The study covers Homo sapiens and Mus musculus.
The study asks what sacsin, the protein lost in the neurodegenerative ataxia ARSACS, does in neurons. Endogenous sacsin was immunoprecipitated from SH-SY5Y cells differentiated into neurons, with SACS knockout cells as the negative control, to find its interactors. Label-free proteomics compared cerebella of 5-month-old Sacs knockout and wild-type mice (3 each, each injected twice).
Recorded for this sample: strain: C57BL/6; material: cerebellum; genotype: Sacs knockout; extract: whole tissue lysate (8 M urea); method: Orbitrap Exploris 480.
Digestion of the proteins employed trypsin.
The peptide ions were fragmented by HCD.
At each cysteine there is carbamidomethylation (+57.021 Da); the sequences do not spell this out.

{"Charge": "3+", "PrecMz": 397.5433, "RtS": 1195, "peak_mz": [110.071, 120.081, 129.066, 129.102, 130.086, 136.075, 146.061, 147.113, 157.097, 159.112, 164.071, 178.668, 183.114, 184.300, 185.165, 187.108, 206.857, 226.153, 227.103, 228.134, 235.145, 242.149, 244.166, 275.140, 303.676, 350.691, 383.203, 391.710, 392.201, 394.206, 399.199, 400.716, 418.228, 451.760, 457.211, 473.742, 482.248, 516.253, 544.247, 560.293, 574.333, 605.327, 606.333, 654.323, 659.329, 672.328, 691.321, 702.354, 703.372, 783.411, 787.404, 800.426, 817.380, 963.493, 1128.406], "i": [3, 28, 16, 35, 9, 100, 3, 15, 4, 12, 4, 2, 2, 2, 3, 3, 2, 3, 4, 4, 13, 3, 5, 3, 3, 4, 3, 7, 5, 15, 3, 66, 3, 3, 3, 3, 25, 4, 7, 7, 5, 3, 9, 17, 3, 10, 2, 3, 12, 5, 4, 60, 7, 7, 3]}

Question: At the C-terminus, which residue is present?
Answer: Lysine [K].

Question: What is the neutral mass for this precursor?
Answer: The expression (m/z − 1.00728) × 3 evaluates to 1189.608 Da.

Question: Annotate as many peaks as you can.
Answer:
m/z 147.113: y1 +K
m/z 418.228: y4 +VGD
m/z 574.333: y5 +R
m/z 703.372: y6 +E
m/z 800.426: y7 +P
m/z 400.716: y7 2+
m/z 963.493: y8 +Y
m/z 482.248: y8 2+
m/z 560.293: y10 2+ +GV
m/z 129.066: b2 +AG
m/z 228.134: b3 +V
m/z 129.102: y1-H2O
m/z 130.086: y1-NH3
m/z 391.710: y7-H2O 2+
m/z 392.201: y7-NH3 2+
m/z 157.097: int. GV
m/z 227.103: int. PE
m/z 383.203: int. PER
m/z 654.323: int. PERVGD
m/z 136.075: immonium Y

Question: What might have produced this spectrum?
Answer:
* AGVYPERVGDK (99%)

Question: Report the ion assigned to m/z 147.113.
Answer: m/z: 147.113 | Ion: y1 | Description: the last residue (K), charge 1+

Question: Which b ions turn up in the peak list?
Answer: b2 and b3.